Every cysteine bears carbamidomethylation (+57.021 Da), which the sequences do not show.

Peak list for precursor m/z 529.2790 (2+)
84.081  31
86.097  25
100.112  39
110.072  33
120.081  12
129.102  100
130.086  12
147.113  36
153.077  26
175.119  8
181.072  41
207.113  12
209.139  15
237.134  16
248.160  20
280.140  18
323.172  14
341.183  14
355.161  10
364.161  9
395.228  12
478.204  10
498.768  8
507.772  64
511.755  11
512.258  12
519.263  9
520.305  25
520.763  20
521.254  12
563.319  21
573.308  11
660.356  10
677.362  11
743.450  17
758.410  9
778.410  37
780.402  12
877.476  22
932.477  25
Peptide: [Carbamyl]-HVTNPAFTK (90%)
Mods: carbamylation on the N-terminus | Elemental formula: C47H72N14O14 | Calculated mass: 1056.5352 Da | Mass error: +7.7 ppm | Share of listed intensity explained: 54% | Protein's organism: Homo sapiens | Precursor neutral mass: 1056.543 Da
Interpreted peaks: 84.081 is immonium K-NH3, 110.072 is immonium H, 120.081 is immonium F, 129.102 is y1-H2O, 130.086 is y1-NH3, 147.113 is y1, 153.077 is a1, 181.072 is b1, 248.160 is y2, 280.140 is b2, 395.228 is y3, 478.204 is b4-NH3, 520.763 is prec-NH3^2, 563.319 is y5, 677.362 is y6, 778.410 is y7, 877.476 is y8

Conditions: Species: Homo sapiens. Experimental condition: strain: U2OS; extract: His10-SUMO-2 conjugate purification (denaturing). Proteins were cut into peptides with trypsin. Precursor fragmentation: HCD.